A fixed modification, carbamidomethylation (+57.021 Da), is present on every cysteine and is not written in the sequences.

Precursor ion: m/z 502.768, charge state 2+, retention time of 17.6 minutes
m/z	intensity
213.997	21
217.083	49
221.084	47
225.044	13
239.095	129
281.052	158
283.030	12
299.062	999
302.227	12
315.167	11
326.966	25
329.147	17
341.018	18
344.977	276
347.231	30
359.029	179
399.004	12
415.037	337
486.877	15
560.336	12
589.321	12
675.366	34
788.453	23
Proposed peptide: SEIDNVK[+72.0211]K
ID confidence: less likely
Competing matches: none
Identified fragments: 217.083 b2; 675.366 y5; 347.231 y2; 788.453 y6; 560.336 y4

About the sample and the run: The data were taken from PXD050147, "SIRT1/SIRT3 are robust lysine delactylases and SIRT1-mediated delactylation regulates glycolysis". Derived from Homo sapiens. Sample details: strain: HepG2; material: cells; health: hepatoblastoma; genotype: wild type; extract: lysine lactylation peptide enrichment (pan anti-Kla). Cleavage enzyme: trypsin. The peptide ions were fragmented by HCD; the mass spectrometer was Q Exactive HF.